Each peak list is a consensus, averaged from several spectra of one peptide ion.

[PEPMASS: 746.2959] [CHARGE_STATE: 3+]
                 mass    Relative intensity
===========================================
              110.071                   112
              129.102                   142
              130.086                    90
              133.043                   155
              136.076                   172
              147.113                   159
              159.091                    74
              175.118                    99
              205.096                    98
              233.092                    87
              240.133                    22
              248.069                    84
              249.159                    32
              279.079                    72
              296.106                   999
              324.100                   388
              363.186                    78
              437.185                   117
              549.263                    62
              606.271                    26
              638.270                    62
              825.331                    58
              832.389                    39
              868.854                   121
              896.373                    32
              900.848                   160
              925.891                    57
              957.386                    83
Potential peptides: {"C[+57.0215]YISC[+57.0215]YDGGHQAM[+15.9949]EWSEK": "highly likely, 90%"}
Molecular formula: C94H133N25O33S3; Explained intensity: 87%; Bond coverage: 8 of 17; From protein: NAD-dependent dihydropyrimidine dehydrogenase subunit PreA (preA, P25889); Position in protein: 350-367; Taxon: Escherichia coli
Assigned peaks:
147.113	y1
363.186	y3
549.263	y4
825.331	y6
896.373	y7
638.270	y11 2+
900.848	y15 2+
957.386	y16 2+
324.100	b2
437.185	b3
129.102	y1-H2O
130.086	y1-NH3
832.389	y7-CH4SO
606.271	y11-CH4SO 2+
868.854	y15-CH4SO 2+
133.043	a1
296.106	a2
248.069	internal SC[+57.0215]
110.071	imm(H)
136.076	imm(Y)
159.091	imm(W)

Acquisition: The sample was prepared from Escherichia coli. Fragmentation technique: HCD.